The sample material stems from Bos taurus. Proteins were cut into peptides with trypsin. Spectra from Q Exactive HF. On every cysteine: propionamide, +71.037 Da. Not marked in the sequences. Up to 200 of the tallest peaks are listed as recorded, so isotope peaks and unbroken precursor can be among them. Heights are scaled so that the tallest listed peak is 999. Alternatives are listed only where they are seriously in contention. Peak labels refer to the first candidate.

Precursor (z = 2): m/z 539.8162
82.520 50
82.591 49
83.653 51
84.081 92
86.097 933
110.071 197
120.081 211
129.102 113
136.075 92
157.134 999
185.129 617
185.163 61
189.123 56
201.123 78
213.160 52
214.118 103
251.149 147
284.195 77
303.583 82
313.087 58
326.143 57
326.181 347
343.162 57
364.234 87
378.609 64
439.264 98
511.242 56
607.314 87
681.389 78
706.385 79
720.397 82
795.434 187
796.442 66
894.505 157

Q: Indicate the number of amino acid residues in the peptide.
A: 10 amino acid residues.

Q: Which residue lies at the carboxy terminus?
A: G, that is, glycine.

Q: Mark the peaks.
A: 86.097 Imm-L/I; 110.071 Imm-H; 157.134 a_2; 185.129 b_2; 185.163 internal-IV-CO; 189.123 y_2; 213.160 internal-IV; 214.118 internal-VN; 251.149 internal-LH; 284.195 b_3; 326.181 y_3; 343.162 internal-VNE; 364.234 internal-LLH; 439.264 y_4; 681.389 y_6; 795.434 y_7; 796.442 y_7 isotope; 894.505 y_8

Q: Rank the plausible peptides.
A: AIVNELLHLG - 0.99

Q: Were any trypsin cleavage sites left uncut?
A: No.

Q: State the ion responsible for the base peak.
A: The peak at m/z 157.134 is assigned to a_2, which represents the first 2 residues (AI), charge 1+, minus CO.